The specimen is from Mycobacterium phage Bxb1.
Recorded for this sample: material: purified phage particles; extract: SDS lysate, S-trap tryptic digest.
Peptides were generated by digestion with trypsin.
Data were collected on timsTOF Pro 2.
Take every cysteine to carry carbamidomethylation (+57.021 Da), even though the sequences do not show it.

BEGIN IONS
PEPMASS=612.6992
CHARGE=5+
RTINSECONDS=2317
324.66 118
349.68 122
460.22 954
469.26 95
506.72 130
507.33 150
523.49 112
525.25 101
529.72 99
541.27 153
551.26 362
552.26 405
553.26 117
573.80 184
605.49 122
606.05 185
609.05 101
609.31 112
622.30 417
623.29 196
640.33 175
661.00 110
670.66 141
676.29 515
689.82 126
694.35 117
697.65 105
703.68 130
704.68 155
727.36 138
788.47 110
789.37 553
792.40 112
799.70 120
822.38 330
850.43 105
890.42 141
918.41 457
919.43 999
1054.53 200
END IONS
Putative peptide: MKVHIPVEPDMGNFRQEVAASTAGMSTR
Chance of being right: 60%
Observed mass: 3058.460 Da
Fragment ions: 622.30 = y6 | 551.26 = y5 | 1054.53 = b18++ | 573.80 = b10++ | 609.31 = parent-NH3^5